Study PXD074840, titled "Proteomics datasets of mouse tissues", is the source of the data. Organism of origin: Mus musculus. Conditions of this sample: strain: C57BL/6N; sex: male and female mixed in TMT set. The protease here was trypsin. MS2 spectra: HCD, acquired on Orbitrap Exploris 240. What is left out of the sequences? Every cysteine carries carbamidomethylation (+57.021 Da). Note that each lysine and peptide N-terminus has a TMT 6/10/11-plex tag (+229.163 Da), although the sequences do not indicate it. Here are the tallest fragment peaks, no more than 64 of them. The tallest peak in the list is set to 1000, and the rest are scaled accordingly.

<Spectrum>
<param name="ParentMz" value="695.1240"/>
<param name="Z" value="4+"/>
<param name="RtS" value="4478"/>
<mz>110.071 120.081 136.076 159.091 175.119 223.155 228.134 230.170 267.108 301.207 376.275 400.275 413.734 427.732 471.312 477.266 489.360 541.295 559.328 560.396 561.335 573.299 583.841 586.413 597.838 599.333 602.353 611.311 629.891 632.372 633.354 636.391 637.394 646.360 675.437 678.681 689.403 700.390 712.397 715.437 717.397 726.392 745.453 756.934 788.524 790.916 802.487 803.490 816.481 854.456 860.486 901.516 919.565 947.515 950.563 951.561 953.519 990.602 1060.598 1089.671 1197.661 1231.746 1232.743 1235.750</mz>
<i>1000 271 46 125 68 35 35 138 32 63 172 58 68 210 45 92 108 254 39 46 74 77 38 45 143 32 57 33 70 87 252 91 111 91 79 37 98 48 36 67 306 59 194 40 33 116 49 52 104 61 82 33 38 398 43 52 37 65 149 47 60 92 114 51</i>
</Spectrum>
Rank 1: TVESAHVQLAWEHISDLASSVLR (99%)
Calculated monoisotopic mass: 2776.4711 Da
Precursor mass error: -1.5 ppm
Matched intensity: 64%
Bond coverage: 17 of 22
Protein: Aromatic-L-amino-acid decarboxylase (Ddc, O88533)
Position in protein: 454-476
Species: Mus musculus
Precursor neutral mass: 2776.467 Da
Order not fixed by the main ion series: T1-E3, S19-L22
Peak identities: 110.071: immonium H | 947.515: y9 | 717.397: b5 | 541.295: b8^2 | 633.354: b10^2 | 427.732: b6^2 | 745.453: y7 | 1060.598: y10 | 597.838: b9^2 | 230.170: intact tag | 159.091: immonium W | 790.916: b12^2 | 689.403: a5 | 477.266: b7^2 | 646.360: b4 | 632.372: y6 | 860.486: y8 | 573.299: b13^3 | 561.335: y5 | 175.119: y1 | 854.456: b6 | 1197.661: y11 | 726.392: b11^2 | 559.328: b3 | 953.519: b7 | 228.134: int(VQ) | 267.108: int(EH) | 599.333: y11^2
Probably co-isolated: AVAMLWKL (2+), giving 400.275: b2 | 471.312: b3 | 489.360: y2 | 602.353: b4 | 675.437: y3 | 715.437: b5 | 788.524: y4 | 901.516: b6 | 919.565: y5 | 990.602: y6 | 1089.671: y7